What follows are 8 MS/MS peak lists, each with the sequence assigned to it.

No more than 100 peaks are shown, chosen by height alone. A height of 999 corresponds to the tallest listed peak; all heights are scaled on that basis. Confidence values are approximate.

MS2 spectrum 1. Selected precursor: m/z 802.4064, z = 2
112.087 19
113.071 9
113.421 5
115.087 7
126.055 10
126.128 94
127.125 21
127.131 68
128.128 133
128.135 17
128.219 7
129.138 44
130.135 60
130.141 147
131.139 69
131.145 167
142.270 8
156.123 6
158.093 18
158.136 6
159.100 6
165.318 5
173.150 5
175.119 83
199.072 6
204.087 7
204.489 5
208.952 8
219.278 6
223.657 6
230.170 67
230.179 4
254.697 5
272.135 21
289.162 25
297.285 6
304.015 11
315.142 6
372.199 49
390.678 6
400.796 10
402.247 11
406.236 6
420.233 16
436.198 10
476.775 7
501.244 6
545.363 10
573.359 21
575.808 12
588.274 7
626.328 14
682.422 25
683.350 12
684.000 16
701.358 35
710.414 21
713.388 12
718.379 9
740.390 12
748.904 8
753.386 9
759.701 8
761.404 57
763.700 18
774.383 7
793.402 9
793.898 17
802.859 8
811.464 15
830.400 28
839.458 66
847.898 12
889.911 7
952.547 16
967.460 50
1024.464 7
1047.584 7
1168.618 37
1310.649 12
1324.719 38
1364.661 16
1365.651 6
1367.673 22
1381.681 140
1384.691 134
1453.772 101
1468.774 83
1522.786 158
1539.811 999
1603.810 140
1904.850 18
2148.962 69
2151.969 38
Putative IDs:
1. NTK[TMT6plex]HEISEM[Oxidation]NR (confidence 0.90)
Peak labels:
- reporter, 131.15
- reporter, 130.14
- prec, 1603.81
- reporter, 128.13
- reporter, 126.13
- y1, 175.12
- reporter, 131.14
- reporter, 127.13
- cleaved tag, 230.17
- b5, 839.46
- reporter, 130.14
- y8-64, 967.46
- y3-64, 372.20
- reporter, 129.14
- y9-64, 1324.72
- b8, 1168.62
- y6-64, 701.36
- y7-64, 830.40
- y2, 289.16
- a4, 682.42
- y2-17, 272.14
- reporter, 127.13
- b3, 573.36
- b4, 710.41
- imm R-17, 112.09
- y1-17, 158.09
- prec-17^2, 793.90
- reporter, 128.14
- b5^2, 420.23
- b6, 952.55
- a5, 811.46
- b8-18^2, 575.81
- a3, 545.36
- y3, 436.20
- prec-18^2, 793.40
- y5-64, 588.27
- b6^2, 476.78
- b2-17, 199.07
- y4-64, 501.24

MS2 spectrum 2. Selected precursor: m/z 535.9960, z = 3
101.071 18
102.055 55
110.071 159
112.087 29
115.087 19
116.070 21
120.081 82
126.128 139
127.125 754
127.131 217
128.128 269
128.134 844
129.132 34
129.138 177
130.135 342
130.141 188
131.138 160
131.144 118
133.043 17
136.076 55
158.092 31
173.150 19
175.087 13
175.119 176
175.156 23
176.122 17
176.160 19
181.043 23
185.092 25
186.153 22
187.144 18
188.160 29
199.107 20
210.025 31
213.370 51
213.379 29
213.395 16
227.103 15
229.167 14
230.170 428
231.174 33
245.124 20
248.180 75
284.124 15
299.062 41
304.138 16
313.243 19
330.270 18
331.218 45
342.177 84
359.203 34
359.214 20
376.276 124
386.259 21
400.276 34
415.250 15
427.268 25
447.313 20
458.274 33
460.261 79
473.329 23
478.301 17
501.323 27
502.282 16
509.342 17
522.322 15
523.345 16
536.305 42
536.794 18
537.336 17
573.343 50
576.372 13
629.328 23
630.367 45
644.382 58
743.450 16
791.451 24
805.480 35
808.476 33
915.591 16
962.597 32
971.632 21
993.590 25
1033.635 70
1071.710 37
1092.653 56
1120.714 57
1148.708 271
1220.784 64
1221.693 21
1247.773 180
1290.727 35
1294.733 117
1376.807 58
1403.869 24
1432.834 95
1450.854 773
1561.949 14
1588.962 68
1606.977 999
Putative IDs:
1. [TMT6plex]-ETIAFK[TMT6plex]VPSR (confidence 0.99)
Peak labels:
- reporter, 128.13
- reporter, 127.13
- cleaved tag, 230.17
- reporter, 130.14
- b6, 1148.71
- reporter, 128.13
- reporter, 127.13
- reporter, 130.14
- b7, 1247.77
- reporter, 129.14
- y1, 175.12
- reporter, 131.14
- reporter, 126.13
- reporter, 131.14
- y3-17, 342.18
- imm F, 120.08
- b2, 460.26
- y7, 1033.64
- b4, 644.38
- a6, 1120.71
- imm E, 102.06
- b3, 573.34
- a1, 331.22
- reporter, 129.13
- y3, 359.20
- cleaved tag 13C, 231.17
- y4, 458.27
- y6, 962.60
- y1-17, 158.09
- imm R-17, 112.09
- b5, 791.45
- y2-17, 245.12
- b1, 359.21
- y1 13C, 176.12
- AFK[TMT6plex] internal, 576.37

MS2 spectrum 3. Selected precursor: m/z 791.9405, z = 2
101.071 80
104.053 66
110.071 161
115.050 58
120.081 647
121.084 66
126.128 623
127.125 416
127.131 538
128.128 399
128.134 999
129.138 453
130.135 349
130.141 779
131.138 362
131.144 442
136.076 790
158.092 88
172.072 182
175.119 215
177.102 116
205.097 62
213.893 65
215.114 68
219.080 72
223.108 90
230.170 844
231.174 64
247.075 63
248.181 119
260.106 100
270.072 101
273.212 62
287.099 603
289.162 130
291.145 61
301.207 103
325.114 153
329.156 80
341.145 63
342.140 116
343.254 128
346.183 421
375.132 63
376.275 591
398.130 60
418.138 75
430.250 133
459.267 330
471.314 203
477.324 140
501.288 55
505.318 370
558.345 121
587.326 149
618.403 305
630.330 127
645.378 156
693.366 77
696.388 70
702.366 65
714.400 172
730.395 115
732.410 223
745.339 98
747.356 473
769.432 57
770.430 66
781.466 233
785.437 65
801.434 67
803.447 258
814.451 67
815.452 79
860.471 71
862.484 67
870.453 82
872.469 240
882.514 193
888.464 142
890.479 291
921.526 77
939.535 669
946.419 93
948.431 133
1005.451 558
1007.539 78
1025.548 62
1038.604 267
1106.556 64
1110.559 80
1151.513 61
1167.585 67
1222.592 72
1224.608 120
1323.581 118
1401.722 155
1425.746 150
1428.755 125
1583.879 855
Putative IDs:
1. [TMT6plex]-AEAEALYQ[Deamidated]TK[TMT6plex] (confidence 0.98)
Peak labels:
- reporter, 128.13
- cleaved tag, 230.17
- imm Y, 136.08
- reporter, 130.14
- reporter, 126.13
- y1, 376.28
- reporter, 127.13
- reporter, 129.14
- reporter, 131.14
- reporter, 127.13
- reporter, 128.13
- reporter, 131.14
- reporter, 130.14
- y5, 882.51
- y2, 477.32
- b2, 430.25
- b4, 630.33
- b1, 301.21
- b6, 814.45
- cleaved tag 13C, 231.17
- b8, 1106.56
- a1, 273.21
- y4, 769.43
- b3, 501.29

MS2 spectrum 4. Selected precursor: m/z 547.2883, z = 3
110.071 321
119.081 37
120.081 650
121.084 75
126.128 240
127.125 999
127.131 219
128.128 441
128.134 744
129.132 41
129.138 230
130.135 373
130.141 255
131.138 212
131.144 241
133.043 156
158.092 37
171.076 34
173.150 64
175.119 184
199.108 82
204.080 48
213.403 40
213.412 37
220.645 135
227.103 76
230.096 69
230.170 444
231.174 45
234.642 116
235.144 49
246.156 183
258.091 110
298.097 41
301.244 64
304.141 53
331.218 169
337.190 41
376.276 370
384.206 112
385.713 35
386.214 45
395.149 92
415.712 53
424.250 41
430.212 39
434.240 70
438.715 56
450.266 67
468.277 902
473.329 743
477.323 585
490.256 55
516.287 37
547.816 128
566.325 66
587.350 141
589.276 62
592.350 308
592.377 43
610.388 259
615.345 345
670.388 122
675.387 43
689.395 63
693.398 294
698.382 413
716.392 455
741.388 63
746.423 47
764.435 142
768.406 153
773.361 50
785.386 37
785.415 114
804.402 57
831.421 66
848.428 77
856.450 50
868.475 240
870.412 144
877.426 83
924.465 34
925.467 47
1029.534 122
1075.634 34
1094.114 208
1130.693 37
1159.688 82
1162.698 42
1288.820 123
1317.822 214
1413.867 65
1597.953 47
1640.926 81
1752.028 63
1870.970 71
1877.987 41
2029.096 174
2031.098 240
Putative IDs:
1. [TMT6plex]-THFTC[Carbamidomethyl]ATDTK[TMT6plex] (confidence 0.99)
Peak labels:
- reporter, 127.13
- b2, 468.28
- reporter, 128.13
- imm F, 120.08
- y2, 477.32
- b4, 716.39
- cleaved tag, 230.17
- reporter, 128.13
- b4-18, 698.38
- reporter, 130.14
- y1, 376.28
- b3, 615.35
- imm H, 110.07
- y3, 592.35
- y4, 693.40
- reporter, 130.14
- reporter, 131.14
- reporter, 126.13
- reporter, 129.14
- reporter, 127.13
- reporter, 131.14
- b1, 331.22
- imm C(cam), 133.04
- y5, 764.44
- a3, 587.35
- b2^2, 234.64
- imm F 13C, 121.08
- b2-18, 450.27
- b5^2, 438.72
- b2^2 13C, 235.14
- y5-18, 746.42
- cleaved tag 13C, 231.17
- y4-18, 675.39
- reporter, 129.13
- y6, 924.47

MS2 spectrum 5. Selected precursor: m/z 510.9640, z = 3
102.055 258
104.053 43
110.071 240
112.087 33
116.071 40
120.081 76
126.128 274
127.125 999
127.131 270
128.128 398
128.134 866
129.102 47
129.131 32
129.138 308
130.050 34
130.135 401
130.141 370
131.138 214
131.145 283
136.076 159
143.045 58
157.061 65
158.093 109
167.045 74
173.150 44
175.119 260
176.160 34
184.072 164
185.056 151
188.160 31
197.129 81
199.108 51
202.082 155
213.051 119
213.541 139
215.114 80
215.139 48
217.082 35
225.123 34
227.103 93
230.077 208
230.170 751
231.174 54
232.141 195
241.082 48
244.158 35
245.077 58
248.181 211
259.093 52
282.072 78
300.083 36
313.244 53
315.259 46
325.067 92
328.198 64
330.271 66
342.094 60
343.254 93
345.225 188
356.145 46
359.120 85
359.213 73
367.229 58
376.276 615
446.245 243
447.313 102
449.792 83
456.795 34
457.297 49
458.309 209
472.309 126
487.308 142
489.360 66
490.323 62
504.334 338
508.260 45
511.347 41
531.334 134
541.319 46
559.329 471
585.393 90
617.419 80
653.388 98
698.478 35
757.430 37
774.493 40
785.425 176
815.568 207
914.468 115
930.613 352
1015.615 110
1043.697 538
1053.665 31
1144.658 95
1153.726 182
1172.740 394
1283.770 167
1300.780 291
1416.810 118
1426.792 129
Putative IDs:
1. [TMT6plex]-ESLPEELQK[TMT6plex] (confidence 0.99)
Peak labels:
- reporter, 127.13
- reporter, 128.13
- cleaved tag, 230.17
- y1, 376.28
- b3, 559.33
- reporter, 130.14
- reporter, 128.13
- reporter, 130.14
- y2, 504.33
- reporter, 129.14
- reporter, 131.15
- reporter, 126.13
- reporter, 127.13
- imm E, 102.06
- b2, 446.25
- reporter, 131.14
- b5, 785.43
- y2-17, 487.31
- a3, 531.33
- b6, 914.47
- y3, 617.42
- b1, 359.21
- cleaved tag 13C, 231.17
- PEE internal, 356.15
- b3-18, 541.32
- a5, 757.43
- y2-17^2, 244.16
- reporter, 129.13

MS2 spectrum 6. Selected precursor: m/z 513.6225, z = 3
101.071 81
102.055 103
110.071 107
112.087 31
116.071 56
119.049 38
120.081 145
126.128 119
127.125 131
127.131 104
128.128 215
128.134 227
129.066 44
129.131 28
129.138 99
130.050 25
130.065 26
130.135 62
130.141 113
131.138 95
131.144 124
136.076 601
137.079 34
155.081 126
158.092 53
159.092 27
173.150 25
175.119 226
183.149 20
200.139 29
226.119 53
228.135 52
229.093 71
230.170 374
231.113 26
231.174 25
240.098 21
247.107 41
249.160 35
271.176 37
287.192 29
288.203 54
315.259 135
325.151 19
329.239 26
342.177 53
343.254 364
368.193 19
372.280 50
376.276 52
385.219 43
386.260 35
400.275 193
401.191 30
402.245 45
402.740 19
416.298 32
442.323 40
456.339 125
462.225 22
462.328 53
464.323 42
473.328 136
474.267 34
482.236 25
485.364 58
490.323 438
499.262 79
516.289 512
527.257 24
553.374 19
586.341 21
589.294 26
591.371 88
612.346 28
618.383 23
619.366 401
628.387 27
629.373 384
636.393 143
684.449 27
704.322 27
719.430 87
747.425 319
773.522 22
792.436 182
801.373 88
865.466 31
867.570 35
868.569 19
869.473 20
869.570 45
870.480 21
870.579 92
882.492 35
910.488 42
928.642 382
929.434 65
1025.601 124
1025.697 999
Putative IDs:
1. [TMT6plex]-LFEQYINNLR (confidence 0.99)
Peak labels:
- imm Y, 136.08
- y4, 516.29
- b2, 490.32
- b3, 619.37
- y5, 629.37
- cleaved tag, 230.17
- b1, 343.25
- b4, 747.43
- reporter, 128.13
- y1, 175.12
- reporter, 128.13
- y6, 792.44
- imm F, 120.08
- a1, 315.26
- reporter, 127.13
- reporter, 131.14
- reporter, 126.13
- reporter, 130.14
- reporter, 127.13
- imm E, 102.06
- reporter, 129.14
- reporter, 131.14
- a3, 591.37
- a4, 719.43
- imm Q, 101.07
- y4-17, 499.26
- NN internal, 229.09
- reporter, 130.14
- y2, 288.20
- y1-17, 158.09
- INN internal, 342.18
- a2, 462.33
- IN internal, 228.14
- y3, 402.25
- y3-17, 385.22
- b5, 910.49
- y2-17, 271.18
- a5, 882.49
- imm Y 13C, 137.08
- imm R-17, 112.09
- IN-28 internal, 200.14
- reporter, 129.13
- y5-17, 612.35
- cleaved tag 13C, 231.17

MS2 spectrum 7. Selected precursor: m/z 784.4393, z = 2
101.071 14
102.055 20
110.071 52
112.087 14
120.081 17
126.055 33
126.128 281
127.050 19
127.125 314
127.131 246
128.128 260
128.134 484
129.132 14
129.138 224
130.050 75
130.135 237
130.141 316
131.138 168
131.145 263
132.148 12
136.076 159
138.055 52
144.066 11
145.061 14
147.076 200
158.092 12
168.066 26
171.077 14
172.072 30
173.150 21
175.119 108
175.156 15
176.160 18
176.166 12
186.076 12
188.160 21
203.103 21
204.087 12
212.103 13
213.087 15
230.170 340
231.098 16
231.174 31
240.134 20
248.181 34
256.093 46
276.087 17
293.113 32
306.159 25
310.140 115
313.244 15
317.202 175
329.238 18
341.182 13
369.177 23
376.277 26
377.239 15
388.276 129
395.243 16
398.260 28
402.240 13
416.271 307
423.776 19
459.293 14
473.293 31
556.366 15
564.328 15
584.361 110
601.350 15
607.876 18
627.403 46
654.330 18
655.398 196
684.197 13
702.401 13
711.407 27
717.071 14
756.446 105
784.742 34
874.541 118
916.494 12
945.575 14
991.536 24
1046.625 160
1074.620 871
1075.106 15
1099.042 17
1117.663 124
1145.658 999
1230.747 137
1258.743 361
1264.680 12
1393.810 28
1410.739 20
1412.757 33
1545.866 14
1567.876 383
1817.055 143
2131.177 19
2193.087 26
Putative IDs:
1. [TMT6plex]-SK[TMT6plex]AEAEALYQ (confidence 0.99)
Peak labels:
- b7, 1145.66
- b6, 1074.62
- reporter, 128.13
- prec, 1567.88
- b8, 1258.74
- cleaved tag, 230.17
- reporter, 130.14
- reporter, 127.13
- reporter, 126.13
- reporter, 131.15
- reporter, 128.13
- reporter, 127.13
- reporter, 130.14
- reporter, 129.14
- y1, 147.08
- b1, 317.20
- reporter, 131.14
- a6, 1046.63
- imm Y, 136.08
- a8, 1230.75
- a7, 1117.66
- b4, 874.54
- y2, 310.14
- y2-17, 293.11
- cleaved tag 13C, 231.17
- b5^2, 473.29
- b9^2, 711.41
- imm E, 102.06
- b7-18^2, 564.33
- reporter, 129.13
- b5, 945.58
- imm Q, 101.07
- b9-18^2, 702.40
- reporter 13C, 132.15

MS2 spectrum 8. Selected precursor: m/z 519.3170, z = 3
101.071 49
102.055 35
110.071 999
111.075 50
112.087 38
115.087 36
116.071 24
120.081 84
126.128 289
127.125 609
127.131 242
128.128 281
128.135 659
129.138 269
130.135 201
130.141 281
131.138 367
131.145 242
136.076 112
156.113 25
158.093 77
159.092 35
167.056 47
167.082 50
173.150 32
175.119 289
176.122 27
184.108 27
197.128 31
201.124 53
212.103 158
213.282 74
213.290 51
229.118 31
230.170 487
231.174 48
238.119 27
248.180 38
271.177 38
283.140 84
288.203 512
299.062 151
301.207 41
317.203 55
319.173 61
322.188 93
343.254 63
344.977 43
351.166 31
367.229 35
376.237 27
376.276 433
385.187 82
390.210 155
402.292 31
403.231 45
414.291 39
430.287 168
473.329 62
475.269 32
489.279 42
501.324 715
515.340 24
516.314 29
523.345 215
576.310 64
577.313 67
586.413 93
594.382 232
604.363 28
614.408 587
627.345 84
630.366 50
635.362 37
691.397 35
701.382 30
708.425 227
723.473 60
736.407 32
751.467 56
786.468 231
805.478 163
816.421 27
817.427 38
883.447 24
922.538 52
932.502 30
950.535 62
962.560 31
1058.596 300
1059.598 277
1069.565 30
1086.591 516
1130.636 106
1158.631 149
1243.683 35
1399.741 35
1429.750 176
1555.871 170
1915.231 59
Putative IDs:
1. [TMT6plex]-SLALHPNAFK[TMT6plex] (confidence 0.99)
Peak labels:
- imm H, 110.07
- b3, 501.32
- reporter, 128.14
- reporter, 127.13
- b4, 614.41
- cleaved tag, 230.17
- y1, 376.28
- reporter, 131.14
- reporter, 126.13
- reporter, 128.13
- reporter, 130.14
- reporter, 129.14
- reporter, 131.15
- reporter, 127.13
- y3, 594.38
- y4, 708.43
- y2, 523.35
- reporter, 130.14
- b2, 430.29
- y5, 805.48
- a4, 586.41
- ALH internal, 322.19
- imm F, 120.08
- PNA internal, 283.14
- a3, 473.33
- a5, 723.47
- b5, 751.47
- b1, 317.20
- imm H 13C, 111.08
- cleaved tag 13C, 231.17
- b5-18^2, 367.23
- y4-17, 691.40
- a2, 402.29
- b7, 962.56
- b5^2, 376.24

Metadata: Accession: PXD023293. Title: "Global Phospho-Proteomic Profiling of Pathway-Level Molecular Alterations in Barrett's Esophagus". Source species: Homo sapiens. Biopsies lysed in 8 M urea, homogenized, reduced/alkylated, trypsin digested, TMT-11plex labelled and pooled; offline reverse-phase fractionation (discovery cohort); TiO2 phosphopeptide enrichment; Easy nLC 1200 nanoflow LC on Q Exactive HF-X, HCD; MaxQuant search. Enzyme: trypsin. The mass spectrometer was Q Exactive HF-X. Peaks come from MaxQuant's processed lists, in which most multiply charged fragments are given as 1+.